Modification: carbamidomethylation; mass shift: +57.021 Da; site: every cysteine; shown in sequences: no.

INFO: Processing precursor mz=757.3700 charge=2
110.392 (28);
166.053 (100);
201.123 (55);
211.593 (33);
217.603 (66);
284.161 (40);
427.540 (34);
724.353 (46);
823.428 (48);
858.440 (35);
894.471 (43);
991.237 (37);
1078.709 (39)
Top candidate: AEATTLHVAPQGTAM(+15.99)
Confidence in the match: 0.80
What each peak is:
y1+ 166.053
b7+ 724.353
b8+ 823.428
b9+ 894.471

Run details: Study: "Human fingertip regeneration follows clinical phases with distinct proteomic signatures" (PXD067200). Organism: Homo sapiens. Sample details: material: wound fluid; clinical group: fingertip amputation wound; treatment: silicone finger cap. Digested with trypsin. Instrument used: Q Exactive HF.